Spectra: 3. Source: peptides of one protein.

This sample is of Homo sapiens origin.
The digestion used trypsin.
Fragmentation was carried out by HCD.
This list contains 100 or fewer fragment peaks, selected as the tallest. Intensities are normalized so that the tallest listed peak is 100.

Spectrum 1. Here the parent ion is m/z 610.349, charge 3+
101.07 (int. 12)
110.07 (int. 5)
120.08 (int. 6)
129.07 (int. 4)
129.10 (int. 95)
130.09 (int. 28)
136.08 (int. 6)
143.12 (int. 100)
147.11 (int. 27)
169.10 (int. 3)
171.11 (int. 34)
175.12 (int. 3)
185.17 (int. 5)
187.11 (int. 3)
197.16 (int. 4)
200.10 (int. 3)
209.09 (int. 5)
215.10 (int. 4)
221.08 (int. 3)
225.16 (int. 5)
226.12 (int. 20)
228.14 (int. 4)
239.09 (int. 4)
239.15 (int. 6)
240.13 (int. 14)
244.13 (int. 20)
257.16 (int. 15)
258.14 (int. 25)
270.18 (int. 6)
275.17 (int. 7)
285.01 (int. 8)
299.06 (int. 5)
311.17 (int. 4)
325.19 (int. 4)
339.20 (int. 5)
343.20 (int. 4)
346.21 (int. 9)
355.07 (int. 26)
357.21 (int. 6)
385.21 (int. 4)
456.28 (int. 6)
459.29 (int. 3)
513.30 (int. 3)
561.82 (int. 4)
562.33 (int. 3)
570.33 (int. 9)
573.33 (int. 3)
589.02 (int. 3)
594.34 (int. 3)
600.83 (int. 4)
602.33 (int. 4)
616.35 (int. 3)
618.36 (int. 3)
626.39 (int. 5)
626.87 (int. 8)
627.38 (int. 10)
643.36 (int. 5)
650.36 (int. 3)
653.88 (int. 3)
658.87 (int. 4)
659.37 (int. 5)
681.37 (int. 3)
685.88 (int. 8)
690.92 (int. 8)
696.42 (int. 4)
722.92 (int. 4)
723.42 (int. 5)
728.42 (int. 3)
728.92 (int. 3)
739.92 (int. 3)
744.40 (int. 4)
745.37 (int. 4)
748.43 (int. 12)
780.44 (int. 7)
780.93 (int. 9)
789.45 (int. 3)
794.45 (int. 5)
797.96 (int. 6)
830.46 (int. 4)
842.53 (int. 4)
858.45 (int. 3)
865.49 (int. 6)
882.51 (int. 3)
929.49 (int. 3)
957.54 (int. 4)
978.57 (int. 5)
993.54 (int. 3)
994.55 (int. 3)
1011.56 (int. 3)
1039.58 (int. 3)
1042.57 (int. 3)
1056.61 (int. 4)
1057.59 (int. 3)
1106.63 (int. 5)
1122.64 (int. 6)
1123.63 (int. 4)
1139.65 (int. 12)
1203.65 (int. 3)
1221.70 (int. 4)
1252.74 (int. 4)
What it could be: {"GLVDKIM[+15.9949]VDRINLAQK": "99%"}
Marked peaks: a2 (143.12) | y1-H2O (129.10) | b2 (171.11) | y1-NH3 (130.09) | y1 (147.11) | y2-NH3 (258.14) | y2-H2O (257.16) | y10-CH4SO (1139.65) | imm Q (101.07) | y11-CH4SO++ 13C (627.38) | y10-CH4SO++ (570.33) | y3 (346.21) | b12++ (685.88) | y11-CH4SO++ (626.87) | y12-CH4SO++ (690.92) | y2 (275.17) | b3 (270.18) | int(LVDK) (456.28) | a4 (357.21) | b6 (626.39) | y12++ 13C (723.42) | y11++ 13C (659.37) | y12++ (722.92) | y9 (1056.61) | y11++ (658.87) | y11-CH4SO (1252.74) | y7 (842.53) | y10++ (602.33) | int(VDK) (343.20) | b4 (385.21) | y8 (957.54) | y10 (1203.65) | y11-NH3++ (650.36) | y5 (573.33) | y4 (459.29) | y9-NH3 (1039.58) | b5 (513.30) | precursor-CH4SO+++ (589.02)

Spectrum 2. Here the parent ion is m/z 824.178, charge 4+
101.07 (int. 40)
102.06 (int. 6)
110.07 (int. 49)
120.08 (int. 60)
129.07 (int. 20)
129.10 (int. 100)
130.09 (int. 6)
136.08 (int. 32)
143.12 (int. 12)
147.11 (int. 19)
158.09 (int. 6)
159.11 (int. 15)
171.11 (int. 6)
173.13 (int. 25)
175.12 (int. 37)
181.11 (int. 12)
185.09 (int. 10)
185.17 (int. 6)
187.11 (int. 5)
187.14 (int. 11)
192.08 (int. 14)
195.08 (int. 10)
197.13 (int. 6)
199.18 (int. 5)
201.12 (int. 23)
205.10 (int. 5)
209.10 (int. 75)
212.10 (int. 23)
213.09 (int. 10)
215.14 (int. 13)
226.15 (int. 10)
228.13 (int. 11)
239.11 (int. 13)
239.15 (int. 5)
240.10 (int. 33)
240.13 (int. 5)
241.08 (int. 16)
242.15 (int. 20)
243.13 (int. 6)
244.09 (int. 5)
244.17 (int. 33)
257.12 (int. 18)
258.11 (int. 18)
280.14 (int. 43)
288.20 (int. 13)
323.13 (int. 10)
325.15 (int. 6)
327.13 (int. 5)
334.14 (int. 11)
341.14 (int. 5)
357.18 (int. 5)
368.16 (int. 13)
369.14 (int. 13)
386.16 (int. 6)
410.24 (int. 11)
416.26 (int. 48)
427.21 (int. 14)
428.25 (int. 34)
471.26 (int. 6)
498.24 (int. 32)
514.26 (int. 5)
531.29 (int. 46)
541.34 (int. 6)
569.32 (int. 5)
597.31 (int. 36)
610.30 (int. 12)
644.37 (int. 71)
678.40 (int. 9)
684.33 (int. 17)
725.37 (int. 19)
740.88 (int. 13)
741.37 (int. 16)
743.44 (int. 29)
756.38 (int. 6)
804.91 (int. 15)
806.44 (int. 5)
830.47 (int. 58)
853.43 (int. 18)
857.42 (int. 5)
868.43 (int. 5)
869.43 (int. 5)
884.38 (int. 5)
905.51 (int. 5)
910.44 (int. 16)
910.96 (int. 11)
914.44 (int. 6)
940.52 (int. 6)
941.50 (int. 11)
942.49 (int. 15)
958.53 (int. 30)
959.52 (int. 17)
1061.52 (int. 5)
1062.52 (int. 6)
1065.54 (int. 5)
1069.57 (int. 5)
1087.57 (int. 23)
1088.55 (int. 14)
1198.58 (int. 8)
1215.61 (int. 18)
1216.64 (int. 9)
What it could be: {"AHAFAVQQKEQELQQTLQQEQSVLDQLR": "99%"}
Marked peaks: b2 (209.10) | y5 (644.37) | imm F (120.08) | y7 (830.47) | imm H (110.07) | y3 (416.26) | y4 (531.29) | b3 (280.14) | imm Q (101.07) | y1 (175.12) | b6 (597.31) | int(QSVL) (428.25) | int(EQ-H2O) (240.10) | b5 (498.24) | y8 (958.53) | y6 (743.44) | y9 (1087.57) | int(LQ) (242.15) | b7 (725.37) | int(QQ) (257.12) | int(EQ) (258.11) | b8 (853.43) | b12++ (684.33) | b14++ (804.91) | int(SV-CO) (159.11) | b4 (427.21) | int(TL) (215.14) | int(QQE-H2O) (368.16) | b13++ (740.88) | y2 (288.20) | a2 (181.11) | int(AV-CO) (143.12) | y8-NH3 (941.50) | int(TL-CO) (187.14) | b16-NH3++ (910.96) | int(VQ) (228.13) | imm E (102.06) | int(AV) (171.11) | y8-NH3++ (471.26) | int(QQE) (386.16) | int(TL-H2O) (197.13) | y8-H2O (940.52) | int(EL) (243.13) | y1-NH3 (158.09) | int(SV) (187.11) | int(DQ) (244.09) | int(LDQ) (357.18) | y4-NH3 (514.26) | y9-H2O (1069.57) | a6 (569.32)

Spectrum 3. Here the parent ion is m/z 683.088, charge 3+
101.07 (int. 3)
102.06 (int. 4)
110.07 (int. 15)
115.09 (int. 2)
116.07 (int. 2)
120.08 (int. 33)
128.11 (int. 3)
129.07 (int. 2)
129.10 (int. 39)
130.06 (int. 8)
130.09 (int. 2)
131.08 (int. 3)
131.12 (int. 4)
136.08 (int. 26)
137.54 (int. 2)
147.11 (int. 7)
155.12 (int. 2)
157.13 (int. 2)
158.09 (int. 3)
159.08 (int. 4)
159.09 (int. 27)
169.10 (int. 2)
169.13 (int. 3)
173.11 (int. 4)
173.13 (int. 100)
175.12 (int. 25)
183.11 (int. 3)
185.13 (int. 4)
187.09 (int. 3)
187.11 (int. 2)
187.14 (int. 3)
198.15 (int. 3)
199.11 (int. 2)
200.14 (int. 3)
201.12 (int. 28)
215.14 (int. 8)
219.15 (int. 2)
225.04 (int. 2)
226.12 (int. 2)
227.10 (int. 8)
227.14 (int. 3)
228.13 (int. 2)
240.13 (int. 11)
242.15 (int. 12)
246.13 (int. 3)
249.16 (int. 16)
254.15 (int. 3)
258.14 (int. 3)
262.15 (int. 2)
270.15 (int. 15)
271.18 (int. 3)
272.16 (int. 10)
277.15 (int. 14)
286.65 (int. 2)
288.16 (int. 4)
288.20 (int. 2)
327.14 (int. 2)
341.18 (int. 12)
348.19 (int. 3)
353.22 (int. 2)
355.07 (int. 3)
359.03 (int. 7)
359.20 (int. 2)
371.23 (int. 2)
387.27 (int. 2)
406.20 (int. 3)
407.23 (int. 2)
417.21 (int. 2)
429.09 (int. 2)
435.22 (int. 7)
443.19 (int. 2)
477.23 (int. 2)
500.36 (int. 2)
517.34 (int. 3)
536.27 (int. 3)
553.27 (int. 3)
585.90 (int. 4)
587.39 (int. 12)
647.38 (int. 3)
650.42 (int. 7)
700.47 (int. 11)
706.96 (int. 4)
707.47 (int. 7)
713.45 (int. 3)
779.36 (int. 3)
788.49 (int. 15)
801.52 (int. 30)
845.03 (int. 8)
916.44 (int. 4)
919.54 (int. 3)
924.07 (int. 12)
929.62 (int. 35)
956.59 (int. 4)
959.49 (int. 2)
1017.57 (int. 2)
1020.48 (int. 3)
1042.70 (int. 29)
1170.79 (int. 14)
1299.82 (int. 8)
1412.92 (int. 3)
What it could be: {"SLSAIYLEKLKTISLVIR": "99%"}
Marked peaks: a2 (173.13) | y8 (929.62) | y7 (801.52) | y9 (1042.70) | b2 (201.12) | imm Y (136.08) | y1 (175.12) | int(IY-CO) (249.16) | b3-H2O (270.15) | y13++ (788.49) | int(IY) (277.15) | y10 (1170.79) | y5 (587.39) | y16++ (924.07) | b4-H2O (341.18) | y6 (700.47) | int(EK-H2O) (240.13) | int(LSA) (272.16) | y14++ (845.03) | int(TI) (215.14) | y11 (1299.82) | y11++ (650.42) | int(SAIY) (435.22) | int(SA) (159.08) | y12++ (706.96) | imm E (102.06) | b3 (288.16) | int(AI) (185.13) | y10++ (585.90) | int(AIY) (348.19) | y12 (1412.92) | int(LSA-H2O) (254.15) | int(EK) (258.14) | int(SA-CO) (131.08) | int(TI-CO) (187.14) | b2-H2O (183.11) | y2-NH3 (271.18) | int(YLE) (406.20) | y1-NH3 (158.09) | int(AI-CO) (157.13) | y3 (387.27) | int(LEK-H2O) (353.22) | y2 (288.20) | y4 (500.36) | int(LEK) (371.23) | b4 (359.20)

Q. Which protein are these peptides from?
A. Plectin (PLEC, Q15149).